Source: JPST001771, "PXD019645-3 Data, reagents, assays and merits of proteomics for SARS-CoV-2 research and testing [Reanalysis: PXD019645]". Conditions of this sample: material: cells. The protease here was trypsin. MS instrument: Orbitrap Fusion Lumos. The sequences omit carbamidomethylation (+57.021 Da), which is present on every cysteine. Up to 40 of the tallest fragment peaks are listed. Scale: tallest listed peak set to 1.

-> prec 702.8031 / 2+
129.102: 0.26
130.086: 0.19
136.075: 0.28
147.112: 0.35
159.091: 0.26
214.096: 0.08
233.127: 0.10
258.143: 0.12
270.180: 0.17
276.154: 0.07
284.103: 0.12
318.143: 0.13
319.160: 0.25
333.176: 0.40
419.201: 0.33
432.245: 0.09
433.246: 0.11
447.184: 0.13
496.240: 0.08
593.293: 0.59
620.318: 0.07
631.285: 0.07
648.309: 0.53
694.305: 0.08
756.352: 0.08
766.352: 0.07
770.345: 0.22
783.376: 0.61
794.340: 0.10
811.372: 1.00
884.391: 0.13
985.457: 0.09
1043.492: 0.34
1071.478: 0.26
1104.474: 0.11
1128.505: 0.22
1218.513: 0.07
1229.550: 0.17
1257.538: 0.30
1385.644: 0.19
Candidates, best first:
1. WNGYNPEEHMK [99%]
Formula: C62H85N17O19S | Monoisotopic mass: 1403.5928 Da | Intensity explained: 23% | Bond coverage: 5 of 10 | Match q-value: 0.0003 | Neutral mass: 1403.592 Da
Assigned peaks: 129.102 is y1-H2O+, 130.086 is y1-NH3+, 136.075 is Y immonium, 147.112 is y1+, 159.091 is W immonium, 284.103 is b2-NH3+, 770.345 is y6+, 884.391 is y7+, 1104.474 is y9+, 1218.513 is y10+